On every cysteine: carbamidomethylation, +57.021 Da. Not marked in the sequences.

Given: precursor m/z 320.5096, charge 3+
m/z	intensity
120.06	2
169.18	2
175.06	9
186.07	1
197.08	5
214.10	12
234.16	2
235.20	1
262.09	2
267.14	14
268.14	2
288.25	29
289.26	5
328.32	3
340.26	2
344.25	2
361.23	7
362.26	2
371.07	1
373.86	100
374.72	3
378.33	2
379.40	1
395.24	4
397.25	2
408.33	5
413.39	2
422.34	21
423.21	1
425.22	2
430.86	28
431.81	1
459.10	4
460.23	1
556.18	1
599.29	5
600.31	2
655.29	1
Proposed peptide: NVCESK(+4.03)SK(+4.03)
Estimated confidence: very low
Observed mass: 958.507 Da
Annotation:
b2-NH3	197.08
b2	214.10
y6++	373.86

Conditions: The sample analysed here came from Homo sapiens. SILAC-labelled (light/medium/heavy) RPE-1 cells lysed in NP40 buffer; GFP nanotrap immunoisolation; pooled beads eluted in LDS buffer; SDS-PAGE separation; LC-MS/MS on LTQ Orbitrap Velos. Conditions of this sample: strain: RPE-1; material: cell lysate; extract: GFP nanotrap immunoprecipitation; silac channels: GFP (light), GFP-SNX3 (medium), GFP-SNX12 (heavy). Proteins were digested with trypsin. Instrument = LTQ Orbitrap Velos; fragmentation = CID. Fragment m/z values are accurate only to about 0.5.